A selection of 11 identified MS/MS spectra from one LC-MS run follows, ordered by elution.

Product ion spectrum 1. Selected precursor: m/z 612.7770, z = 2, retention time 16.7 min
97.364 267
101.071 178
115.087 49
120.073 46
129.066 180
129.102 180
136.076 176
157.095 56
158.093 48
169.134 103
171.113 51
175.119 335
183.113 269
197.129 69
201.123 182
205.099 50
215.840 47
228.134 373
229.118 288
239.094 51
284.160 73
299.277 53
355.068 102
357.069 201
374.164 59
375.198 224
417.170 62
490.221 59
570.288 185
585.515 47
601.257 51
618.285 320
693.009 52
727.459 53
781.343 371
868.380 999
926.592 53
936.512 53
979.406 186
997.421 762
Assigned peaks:
101.07 → a2
129.07 → b2
136.08 → imm. Y
158.09 → y1-NH3
171.11 → int. AV
175.12 → y1
201.12 → int. VE-CO
228.13 → b3
229.12 → int. VE
375.20 → y3
490.22 → y4
601.26 → y5-NH3
618.29 → y5
781.34 → y6
868.38 → y7
979.41 → y8-H2O
997.42 → y8
Rank 1: GAVESYQDAER (0.99)

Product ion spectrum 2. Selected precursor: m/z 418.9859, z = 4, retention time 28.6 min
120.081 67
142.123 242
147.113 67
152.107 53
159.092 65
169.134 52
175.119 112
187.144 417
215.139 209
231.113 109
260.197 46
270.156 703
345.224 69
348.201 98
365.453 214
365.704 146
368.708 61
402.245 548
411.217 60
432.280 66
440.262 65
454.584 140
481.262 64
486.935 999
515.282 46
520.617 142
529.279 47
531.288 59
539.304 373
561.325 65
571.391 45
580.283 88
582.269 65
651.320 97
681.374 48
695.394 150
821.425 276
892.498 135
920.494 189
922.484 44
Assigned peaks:
175.12 → y1
187.14 → a2
215.14 → b2
270.16 → y5++
345.22 → y3
348.20 → y7++
365.45 → y14++++
365.70 → y14++++ iso1
402.25 → y4
440.26 → y9++
454.58 → y13+++
481.26 → b9-NH3++
486.94 → y14+++
520.62 → y15+++
539.30 → y5
580.28 → int. PNRPD
651.32 → int. PNRPDA
681.37 → y13++
695.39 → y7
Rank 1: ITPNRPDALGVHGVAR (0.99)

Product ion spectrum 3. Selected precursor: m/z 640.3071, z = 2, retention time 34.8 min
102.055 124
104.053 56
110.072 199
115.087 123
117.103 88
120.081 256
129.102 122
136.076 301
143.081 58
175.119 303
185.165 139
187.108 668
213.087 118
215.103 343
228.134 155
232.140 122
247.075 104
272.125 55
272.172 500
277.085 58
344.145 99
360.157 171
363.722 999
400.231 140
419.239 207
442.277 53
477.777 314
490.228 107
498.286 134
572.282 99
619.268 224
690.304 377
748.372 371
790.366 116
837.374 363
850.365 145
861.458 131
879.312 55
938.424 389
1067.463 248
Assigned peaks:
102.06 → imm. E
104.05 → imm. M
115.09 → a2
120.08 → imm. F
143.08 → b2
175.12 → y1
272.13 → b3
419.24 → y3
748.37 → y7
861.46 → y8
Rank 1: AAEM[Oxidation]LGNSAPFR (0.99)
Likely interfering peptide: DVETFAEEEGR, charge 2, m/z 641.28; its peaks: b2 215.10, y2 232.14, b3 344.15, y4 490.23, y5 619.27, y6 690.30, y7 837.37, y8 938.42, y9 1067.46

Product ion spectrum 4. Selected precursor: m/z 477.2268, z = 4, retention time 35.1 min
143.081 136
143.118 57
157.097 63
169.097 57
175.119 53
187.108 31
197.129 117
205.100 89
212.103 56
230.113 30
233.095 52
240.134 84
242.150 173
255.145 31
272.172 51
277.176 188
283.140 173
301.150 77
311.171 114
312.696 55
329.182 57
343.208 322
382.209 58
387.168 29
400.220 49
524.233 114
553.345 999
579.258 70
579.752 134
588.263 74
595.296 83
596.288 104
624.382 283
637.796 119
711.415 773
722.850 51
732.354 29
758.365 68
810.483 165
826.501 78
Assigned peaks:
175.12 → y1
242.15 → int. AGI
343.21 → y3
524.23 → y9++
579.26 → y10-H2O++
579.75 → y10-NH3++
588.26 → y10++
595.30 → y5
637.80 → y11++
722.85 → y13++
732.35 → y6
758.37 → y14++
Rank 1: GTTMAGIVQDEAHHDPAR (0.98)

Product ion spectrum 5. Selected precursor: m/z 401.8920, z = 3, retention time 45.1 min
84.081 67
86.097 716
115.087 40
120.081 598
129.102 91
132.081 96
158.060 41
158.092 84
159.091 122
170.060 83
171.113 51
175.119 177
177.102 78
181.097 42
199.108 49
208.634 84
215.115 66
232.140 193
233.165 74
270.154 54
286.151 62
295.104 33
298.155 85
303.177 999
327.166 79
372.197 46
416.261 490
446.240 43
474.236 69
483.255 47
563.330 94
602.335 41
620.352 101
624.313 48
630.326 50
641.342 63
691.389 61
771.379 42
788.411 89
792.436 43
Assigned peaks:
84.08 → imm. K-NH3
86.10 → imm. L/I
120.08 → imm. F
158.09 → b2++
159.09 → imm. W
171.11 → int. PT-CO
175.12 → y1
181.10 → int. PT-H2O
199.11 → int. PT
208.63 → y4++
215.12 → y2-NH3
232.14 → y2
286.15 → y3-NH3
298.16 → b2-NH3
303.18 → y3
327.17 → int. PTAG
416.26 → y4
474.24 → int. PTAGF
563.33 → y5
602.34 → parent++
620.35 → y6
624.31 → b6-NH3
641.34 → b6
691.39 → y7
771.38 → b7-NH3
788.41 → b7
792.44 → y8
Rank 1: WKPTAGFIAGR (0.99)

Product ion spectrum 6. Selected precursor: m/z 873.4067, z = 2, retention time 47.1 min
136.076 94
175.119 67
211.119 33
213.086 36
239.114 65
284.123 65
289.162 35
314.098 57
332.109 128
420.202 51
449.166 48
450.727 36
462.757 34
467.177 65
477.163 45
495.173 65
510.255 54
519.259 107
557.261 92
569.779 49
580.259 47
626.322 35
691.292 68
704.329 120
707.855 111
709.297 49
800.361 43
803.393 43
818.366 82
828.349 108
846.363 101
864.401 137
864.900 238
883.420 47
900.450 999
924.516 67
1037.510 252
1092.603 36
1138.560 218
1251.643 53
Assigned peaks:
136.08 → imm. Y
175.12 → y1
211.12 → int. TH-CO
239.11 → int. TH
289.16 → y2
314.10 → b3-H2O
332.11 → b3
420.20 → y3
450.73 → y7++
467.18 → a4
477.16 → b4-H2O
495.17 → b4
519.26 → y8++
557.26 → y4
569.78 → y9++
626.32 → y10++
691.29 → b6-H2O
704.33 → y5
707.86 → y11++
709.30 → b6
803.39 → y6
818.37 → a7
828.35 → b7-H2O
846.36 → b7
864.40 → parent-H2O++
864.90 → parent-NH3++
883.42 → y7-NH3
900.45 → y7
1037.51 → y8
1138.56 → y9
1251.64 → y10
Rank 1: ESDYLTHPVFHMNR (0.99)

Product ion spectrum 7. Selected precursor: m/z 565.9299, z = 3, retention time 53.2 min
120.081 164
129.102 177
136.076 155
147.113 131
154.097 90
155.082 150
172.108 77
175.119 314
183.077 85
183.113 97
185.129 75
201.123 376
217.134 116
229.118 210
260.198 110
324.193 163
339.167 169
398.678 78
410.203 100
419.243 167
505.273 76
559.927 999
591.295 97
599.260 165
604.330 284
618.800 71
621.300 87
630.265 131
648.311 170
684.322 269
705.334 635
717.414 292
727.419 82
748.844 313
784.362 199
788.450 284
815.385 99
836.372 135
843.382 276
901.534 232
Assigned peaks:
120.08 → imm. F
172.11 → a2
175.12 → y1
183.08 → b2-NH3
419.24 → y3
559.93 → parent-H2O+++
591.30 → y5
599.26 → b5-NH3
618.80 → y11++
630.27 → b12-H2O++
648.31 → y6
684.32 → y12++
705.33 → y7
748.84 → y13++
784.36 → y14++
836.37 → y8
843.38 → b7-NH3
Rank 1: QAEMRPFMGGGDMIR (0.99)
Likely interfering peptide: EVLAISEAGLK, charge 2, m/z 565.33; its peaks: y1 147.11, b2 229.12, y2 260.20, y6 604.33, y7 717.41, y8 788.45, y9 901.53

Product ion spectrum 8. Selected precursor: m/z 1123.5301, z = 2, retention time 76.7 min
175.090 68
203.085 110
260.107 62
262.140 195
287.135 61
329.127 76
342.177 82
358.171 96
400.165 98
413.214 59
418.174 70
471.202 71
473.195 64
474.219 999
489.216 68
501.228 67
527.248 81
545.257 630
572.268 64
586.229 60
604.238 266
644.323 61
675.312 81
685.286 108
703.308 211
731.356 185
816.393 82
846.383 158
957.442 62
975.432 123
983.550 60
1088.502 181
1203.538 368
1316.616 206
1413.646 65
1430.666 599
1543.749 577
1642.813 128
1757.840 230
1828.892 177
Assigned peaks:
175.09 → a2
203.09 → b2
260.11 → b3
262.14 → y2
287.14 → int. AGSA
329.13 → b4-H2O
400.17 → b5-H2O
418.17 → b5
471.20 → b6-H2O
474.22 → y4
489.22 → b6
527.25 → y5-H2O
545.26 → y5
586.23 → b7-H2O
604.24 → b7
644.32 → y6
675.31 → a8
703.31 → b8
731.36 → y7
816.39 → b9
846.38 → y8
975.43 → y9
1088.50 → y10
1203.54 → y11
1316.62 → y12
1413.65 → y13-NH3
1430.67 → y13
1543.75 → y14
1642.81 → y15
1757.84 → y16
1828.89 → y17
Rank 1: MAGSAADVINLDLEDSVAPDDK (0.99)

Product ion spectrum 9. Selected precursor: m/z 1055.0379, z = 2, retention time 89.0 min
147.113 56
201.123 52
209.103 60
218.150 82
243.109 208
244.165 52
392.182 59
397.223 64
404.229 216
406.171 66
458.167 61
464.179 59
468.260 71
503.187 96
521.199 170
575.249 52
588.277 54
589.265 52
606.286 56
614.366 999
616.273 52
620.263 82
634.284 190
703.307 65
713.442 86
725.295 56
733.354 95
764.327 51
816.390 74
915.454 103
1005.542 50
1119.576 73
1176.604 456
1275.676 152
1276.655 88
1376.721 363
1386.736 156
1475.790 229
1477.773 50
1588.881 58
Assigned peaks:
147.11 → y1
201.12 → y2-NH3
218.15 → y2
243.11 → b3
392.18 → int. YDI
397.22 → int. PIW
404.23 → y3
406.17 → b4
464.18 → int. GQYD
468.26 → int. PIWA
503.19 → b5-H2O
521.20 → b5
606.29 → a6
614.37 → y5
616.27 → b6-H2O
634.28 → b6
713.44 → y6
733.35 → b7
816.39 → b8-H2O
915.45 → b9-H2O
1005.54 → y8
1119.58 → y9
1176.60 → y10
1275.68 → y11
1376.72 → y12
1475.79 → y13
1588.88 → y14
Rank 1: GGQYDIVTVGNYEVPIWAK (0.99)

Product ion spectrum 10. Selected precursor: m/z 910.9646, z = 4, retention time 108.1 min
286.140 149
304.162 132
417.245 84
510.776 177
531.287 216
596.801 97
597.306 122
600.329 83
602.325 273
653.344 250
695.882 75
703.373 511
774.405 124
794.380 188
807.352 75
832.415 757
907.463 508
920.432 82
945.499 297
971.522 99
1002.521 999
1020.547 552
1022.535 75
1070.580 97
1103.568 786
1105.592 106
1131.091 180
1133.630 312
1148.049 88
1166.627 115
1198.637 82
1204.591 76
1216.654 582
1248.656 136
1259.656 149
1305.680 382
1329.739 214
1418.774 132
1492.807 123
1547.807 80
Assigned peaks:
286.14 → int. IDG
304.16 → y2
417.25 → y3
510.78 → b10++
531.29 → y4
602.33 → y5
653.34 → b13++
703.37 → y6
774.41 → b15++
794.38 → b8
832.42 → y7
907.46 → b9
945.50 → y8
1002.52 → y9
1020.55 → b10
1103.57 → y10
1133.63 → b11
1148.05 → b23-NH3++
1198.64 → y11-H2O
1204.59 → b24-NH3++
1216.65 → y11
1248.66 → b12
1305.68 → b13
1329.74 → y12
1418.77 → b14
1492.81 → y13
1547.81 → b15
Rank 1: GAEANHTLILIDGIEATGGADEYILTGLETANIER (0.99)

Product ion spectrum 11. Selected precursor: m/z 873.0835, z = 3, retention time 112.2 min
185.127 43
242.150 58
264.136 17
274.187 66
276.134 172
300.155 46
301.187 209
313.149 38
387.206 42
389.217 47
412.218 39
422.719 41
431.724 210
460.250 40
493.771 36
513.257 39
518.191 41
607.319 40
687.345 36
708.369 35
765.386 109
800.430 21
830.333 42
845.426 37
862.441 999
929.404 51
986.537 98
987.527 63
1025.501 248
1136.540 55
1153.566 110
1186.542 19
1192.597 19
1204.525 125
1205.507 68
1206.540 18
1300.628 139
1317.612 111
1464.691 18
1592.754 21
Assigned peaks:
185.13 → int. AI
242.15 → int. GAI
274.19 → y2
276.13 → int. FQ
300.16 → b3
313.15 → int. PSQ
389.22 → int. IFQ
412.22 → int. PSQV
422.72 → y8-H2O++
431.72 → y8++
460.25 → y4
513.26 → y9++
518.19 → b5
607.32 → y5
708.37 → y6
765.39 → y7
830.33 → b8
862.44 → y8
929.40 → b9
1025.50 → y9
1136.54 → y10-NH3
1153.57 → y10
1204.53 → b12
1300.63 → y11
1317.61 → b13
1464.69 → b14
1592.75 → b15
Rank 1: GLECDPSQVFGAIFQYPGTFGEVR (0.90)

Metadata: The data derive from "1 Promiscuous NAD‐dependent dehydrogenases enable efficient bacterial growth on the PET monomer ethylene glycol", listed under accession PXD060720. The biological material was derived from Paracoccus denitrificans SD1. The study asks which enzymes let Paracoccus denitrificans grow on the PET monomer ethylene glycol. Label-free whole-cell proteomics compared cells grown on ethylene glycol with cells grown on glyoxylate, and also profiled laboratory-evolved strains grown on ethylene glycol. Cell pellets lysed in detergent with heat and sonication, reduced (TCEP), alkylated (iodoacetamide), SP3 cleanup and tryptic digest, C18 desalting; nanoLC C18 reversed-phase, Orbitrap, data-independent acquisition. Experimental condition: material: cells. enzyme=trypsin. The mass spectrometer used was Orbitrap Exploris 480, with HCD as the fragmentation method.